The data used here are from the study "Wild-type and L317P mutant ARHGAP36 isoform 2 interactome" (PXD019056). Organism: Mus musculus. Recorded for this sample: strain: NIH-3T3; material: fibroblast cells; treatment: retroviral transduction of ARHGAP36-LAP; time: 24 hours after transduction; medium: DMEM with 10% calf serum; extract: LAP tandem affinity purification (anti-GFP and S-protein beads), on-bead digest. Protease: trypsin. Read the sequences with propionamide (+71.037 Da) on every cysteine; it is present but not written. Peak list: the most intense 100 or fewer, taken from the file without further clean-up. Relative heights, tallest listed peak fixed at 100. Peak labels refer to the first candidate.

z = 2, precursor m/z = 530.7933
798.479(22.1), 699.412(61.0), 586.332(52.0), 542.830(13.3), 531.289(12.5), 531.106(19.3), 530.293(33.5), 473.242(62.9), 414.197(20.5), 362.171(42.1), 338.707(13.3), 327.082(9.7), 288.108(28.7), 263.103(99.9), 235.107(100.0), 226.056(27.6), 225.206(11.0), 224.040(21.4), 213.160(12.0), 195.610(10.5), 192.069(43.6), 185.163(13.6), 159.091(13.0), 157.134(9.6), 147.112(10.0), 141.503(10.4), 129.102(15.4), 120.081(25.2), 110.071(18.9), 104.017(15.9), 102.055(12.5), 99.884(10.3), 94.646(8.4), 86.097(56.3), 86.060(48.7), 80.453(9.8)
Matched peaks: {"86.097": "L/I immonium", "120.081": "F immonium", "185.163": "int(VI-CO)", "213.160": "int(VI)", "235.107": "a2", "263.103": "b2", "362.171": "b3", "473.242": "y5", "586.332": "y6", "699.412": "y7", "798.479": "y8"}
Best hit: DFVILGSGPR (confidence 0.90)
Modified residues: none; Calculated monoisotopic mass: 1059.5713 Da; Share of listed intensity explained: 55%; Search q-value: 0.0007